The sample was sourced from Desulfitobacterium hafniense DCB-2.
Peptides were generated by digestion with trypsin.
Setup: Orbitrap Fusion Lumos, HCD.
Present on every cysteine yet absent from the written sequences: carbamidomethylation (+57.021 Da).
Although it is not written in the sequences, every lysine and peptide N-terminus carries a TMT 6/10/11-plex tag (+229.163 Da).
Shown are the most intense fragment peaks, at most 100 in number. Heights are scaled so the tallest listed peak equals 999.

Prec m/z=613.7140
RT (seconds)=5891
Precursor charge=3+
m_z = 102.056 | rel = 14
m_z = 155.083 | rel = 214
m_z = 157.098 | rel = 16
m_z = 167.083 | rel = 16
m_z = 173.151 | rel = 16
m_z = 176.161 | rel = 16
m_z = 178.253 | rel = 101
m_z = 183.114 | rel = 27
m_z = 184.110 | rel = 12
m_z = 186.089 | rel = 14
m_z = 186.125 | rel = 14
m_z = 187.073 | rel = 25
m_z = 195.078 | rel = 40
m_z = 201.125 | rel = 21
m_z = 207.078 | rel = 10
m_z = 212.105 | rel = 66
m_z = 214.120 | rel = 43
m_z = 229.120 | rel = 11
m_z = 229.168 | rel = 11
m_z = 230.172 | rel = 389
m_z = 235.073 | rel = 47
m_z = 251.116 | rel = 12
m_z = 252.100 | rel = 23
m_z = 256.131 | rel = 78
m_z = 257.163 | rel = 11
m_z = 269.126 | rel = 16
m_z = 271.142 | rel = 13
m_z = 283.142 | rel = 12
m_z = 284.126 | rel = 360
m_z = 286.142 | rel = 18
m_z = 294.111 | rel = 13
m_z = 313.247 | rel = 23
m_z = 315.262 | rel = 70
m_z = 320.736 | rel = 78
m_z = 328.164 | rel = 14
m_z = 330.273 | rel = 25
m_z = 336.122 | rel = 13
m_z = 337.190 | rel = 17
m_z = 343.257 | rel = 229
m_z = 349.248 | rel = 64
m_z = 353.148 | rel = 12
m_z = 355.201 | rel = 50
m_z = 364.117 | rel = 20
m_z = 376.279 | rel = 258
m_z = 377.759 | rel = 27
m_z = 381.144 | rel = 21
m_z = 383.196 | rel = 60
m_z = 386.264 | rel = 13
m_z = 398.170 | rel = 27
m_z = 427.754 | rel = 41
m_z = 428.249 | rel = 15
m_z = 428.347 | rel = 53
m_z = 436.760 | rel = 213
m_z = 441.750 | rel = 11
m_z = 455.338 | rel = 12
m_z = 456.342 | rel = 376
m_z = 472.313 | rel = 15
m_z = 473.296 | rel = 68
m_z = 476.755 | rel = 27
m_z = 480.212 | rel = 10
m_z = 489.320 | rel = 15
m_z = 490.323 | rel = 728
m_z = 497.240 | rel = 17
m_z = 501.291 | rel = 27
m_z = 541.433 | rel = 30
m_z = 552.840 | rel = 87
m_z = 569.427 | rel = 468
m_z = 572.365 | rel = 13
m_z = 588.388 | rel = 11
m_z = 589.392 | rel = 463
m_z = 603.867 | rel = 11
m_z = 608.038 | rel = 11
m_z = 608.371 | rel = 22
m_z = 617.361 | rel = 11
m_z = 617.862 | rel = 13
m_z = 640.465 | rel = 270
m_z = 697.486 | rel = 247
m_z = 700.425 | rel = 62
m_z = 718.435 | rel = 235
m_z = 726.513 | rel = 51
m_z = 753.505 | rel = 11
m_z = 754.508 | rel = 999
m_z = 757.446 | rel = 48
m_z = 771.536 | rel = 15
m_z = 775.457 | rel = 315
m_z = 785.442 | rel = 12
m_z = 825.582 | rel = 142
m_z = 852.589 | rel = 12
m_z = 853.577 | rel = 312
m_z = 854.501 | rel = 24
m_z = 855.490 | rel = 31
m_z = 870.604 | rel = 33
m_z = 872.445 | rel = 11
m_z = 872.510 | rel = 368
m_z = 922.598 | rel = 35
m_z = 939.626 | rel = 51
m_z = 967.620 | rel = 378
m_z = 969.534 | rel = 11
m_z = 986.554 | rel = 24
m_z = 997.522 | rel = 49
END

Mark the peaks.
102.056	imm. E
155.083	int PG
157.098	int GV
184.110	int NP-CO
186.089	int AGG
186.125	int VN-CO
187.073	int GE
201.125	int EV-CO
212.105	int NP
214.120	int VN
229.120	int EV
230.172	intact tag
269.126	int NPG
271.142	int GVN
284.126	int PGE
286.142	int GEV
315.262	a1
328.164	int GGVN
343.257	b1
376.279	y1
383.196	int PGEV
398.170	int NPGE
427.754	y6-H2O^2+
428.249	y6-NH3^2+
428.347	a2
436.760	y6^2+
456.342	b2
472.313	y2-H2O
473.296	y2-NH3
490.323	y2
497.240	int PGEVN
541.433	a3
569.427	b3
572.365	y3-NH3
589.392	y3
608.038	p-NH3^3+
608.371	p-NH3^3+ isotope
640.465	b4
697.486	b5
700.425	y4-H2O
718.435	y4
726.513	a6
754.508	b6
757.446	y5-H2O
775.457	y5
825.582	a7
853.577	b7
854.501	y6-H2O
855.490	y6-NH3
872.510	y6
939.626	a8
967.620	b8
969.534	y7-NH3
986.554	y7

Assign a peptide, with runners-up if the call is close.
LLLAGGVNPGEVNK
P(correct): 0.99
Could also be: none found

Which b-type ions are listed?
b1, b2, b3, b4, b5, b6, b7 and b8.

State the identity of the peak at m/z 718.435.
For m/z 718.435, the assignment is y4: the last 4 residues (EVNK), charge 1+.

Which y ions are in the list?
y1, y2, y3, y4, y5, y6 and y7.

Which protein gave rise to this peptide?
NMT1/THI5 like domain protein (Dhaf_2659, B8FW73), residues 161 to 174.